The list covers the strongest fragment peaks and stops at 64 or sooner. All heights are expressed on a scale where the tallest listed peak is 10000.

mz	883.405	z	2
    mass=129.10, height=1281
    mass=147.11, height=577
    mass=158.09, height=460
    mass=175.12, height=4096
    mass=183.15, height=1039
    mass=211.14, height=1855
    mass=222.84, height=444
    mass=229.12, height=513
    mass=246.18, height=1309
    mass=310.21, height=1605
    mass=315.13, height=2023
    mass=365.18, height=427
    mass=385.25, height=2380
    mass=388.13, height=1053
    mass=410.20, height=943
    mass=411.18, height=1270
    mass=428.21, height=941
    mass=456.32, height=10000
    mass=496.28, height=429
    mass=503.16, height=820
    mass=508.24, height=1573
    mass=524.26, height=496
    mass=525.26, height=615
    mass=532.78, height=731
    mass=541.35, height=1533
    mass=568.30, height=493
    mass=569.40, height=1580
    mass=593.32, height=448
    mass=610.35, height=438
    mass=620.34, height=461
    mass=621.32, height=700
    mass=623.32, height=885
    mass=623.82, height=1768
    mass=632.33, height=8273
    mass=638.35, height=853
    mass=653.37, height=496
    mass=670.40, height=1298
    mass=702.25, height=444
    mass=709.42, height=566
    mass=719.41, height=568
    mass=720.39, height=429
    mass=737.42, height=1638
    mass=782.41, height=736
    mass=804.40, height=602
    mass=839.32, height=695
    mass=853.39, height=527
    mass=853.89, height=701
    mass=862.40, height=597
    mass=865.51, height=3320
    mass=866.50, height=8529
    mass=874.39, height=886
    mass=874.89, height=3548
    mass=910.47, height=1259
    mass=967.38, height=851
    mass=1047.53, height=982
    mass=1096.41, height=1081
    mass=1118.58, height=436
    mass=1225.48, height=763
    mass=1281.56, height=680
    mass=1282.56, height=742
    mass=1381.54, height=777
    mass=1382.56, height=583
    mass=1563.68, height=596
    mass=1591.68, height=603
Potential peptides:
1. C(+39.99)MIDQAHQEERPIR: 70%
2. something unlisted: 30%
Precursor neutral mass: 1764.795 Da
Ion assignments:
y1+ 175.12
y3+ 385.25
y4+ 541.35
y5+ 670.40
y8++ 532.78
y9++ 568.30
y10++ 632.33
b3+ 388.13
b4+ 503.16
b6+ 702.25
b7+ 839.32
b8+ 967.38
b9+ 1096.41
b11+ 1381.54
b13+ 1591.68
y1-NH3+ 158.09
y5-NH3+ 653.37
y6-NH3+ 782.41
y7-NH3+ 910.47
y8-NH3+ 1047.53
y8-NH3++ 524.26
y9-NH3+ 1118.58
y10-H2O++ 623.32
y10-NH3++ 623.82
precursor-H2O++ 874.39
precursor-NH3++ 874.89
internal PI-CO 183.15
internal PI 211.14
internal ID 229.12
internal DQA 315.13
internal IDQA 428.21

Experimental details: Organism: Mus musculus. Experimental condition: material: male germ cells; fraction: fraction 1. Protease: trypsin. MS/MS on Q Exactive HF, fragmentation by HCD.